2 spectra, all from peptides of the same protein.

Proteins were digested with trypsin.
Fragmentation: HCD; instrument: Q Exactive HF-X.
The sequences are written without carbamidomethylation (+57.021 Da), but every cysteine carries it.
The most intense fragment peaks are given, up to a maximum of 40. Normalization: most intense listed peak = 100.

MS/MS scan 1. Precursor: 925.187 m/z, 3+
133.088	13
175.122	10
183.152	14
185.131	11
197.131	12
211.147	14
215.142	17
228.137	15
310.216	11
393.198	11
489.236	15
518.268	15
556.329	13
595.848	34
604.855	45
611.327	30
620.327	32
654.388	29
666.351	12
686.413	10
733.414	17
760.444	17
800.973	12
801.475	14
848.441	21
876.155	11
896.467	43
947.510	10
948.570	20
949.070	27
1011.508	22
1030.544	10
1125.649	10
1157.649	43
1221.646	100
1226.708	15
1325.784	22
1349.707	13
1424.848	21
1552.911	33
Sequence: ITLMARPQLTTVVQPLYDIGAVAM[Oxidation]R
ID confidence: 99%
Labelled peaks: 175.122 [y1]; 183.152 [int. PL-CO]; 197.131 [b2-H2O]; 211.147 [int. PL]; 215.142 [b2]; 228.137 [int. VQ]; 310.216 [b3-H2O]; 393.198 [y3]; 556.329 [y6-CH4SO]; 604.855 [b11-H2O^2]; 611.327 [y11^2]; 620.327 [y6]; 654.388 [b12-H2O^2]; 666.351 [y12-H2O^2]; 686.413 [b6]; 733.414 [y7]; 848.441 [y8]; 947.510 [y9-CH4SO]; 1011.508 [y9]; 1157.649 [y11-CH4SO]; 1221.646 [y11]; 1226.708 [b11]; 1325.784 [b12]; 1349.707 [y12]; 1424.848 [b13]; 1552.911 [b14]

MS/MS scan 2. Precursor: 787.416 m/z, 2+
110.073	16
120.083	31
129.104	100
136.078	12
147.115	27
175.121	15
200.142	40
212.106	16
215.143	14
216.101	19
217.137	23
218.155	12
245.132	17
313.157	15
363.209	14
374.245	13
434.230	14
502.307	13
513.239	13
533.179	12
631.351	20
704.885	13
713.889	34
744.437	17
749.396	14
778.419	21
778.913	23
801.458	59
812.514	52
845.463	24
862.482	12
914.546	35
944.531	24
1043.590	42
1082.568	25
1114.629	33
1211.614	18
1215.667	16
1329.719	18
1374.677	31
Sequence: AKYEGYLMALSEAK
ID confidence: 90%
Labelled peaks: 129.104 [y1-H2O]; 136.078 [imm. Y]; 147.115 [y1]; 200.142 [b2]; 218.155 [y2]; 363.209 [b3]; 434.230 [y4]; 749.396 [y7]; 845.463 [y8-NH3]; 862.482 [y8]; 1082.568 [y10]; 1211.614 [y11]; 1374.677 [y12]
Another precursor seems to contribute: FPNTAEIGLEQAGVK (2+), giving 245.132 [b2]; 374.245 [y4]; 502.307 [y5]; 631.351 [y6]; 744.437 [y7]; 801.458 [y8]; 914.546 [y9]; 1043.590 [y10]; 1114.629 [y11]; 1215.667 [y12]; 1329.719 [y13]

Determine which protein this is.
Catabolite control protein A (ccpA, A0A1D2KYW2, Brochothrix thermosphacta).

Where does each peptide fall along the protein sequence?
AKYEGYLMALSEAK (194-207), ITLMARPQLTTVVQPLYDIGAVAMR (279-303).

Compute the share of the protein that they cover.
Coverage 12% (39/332 residues).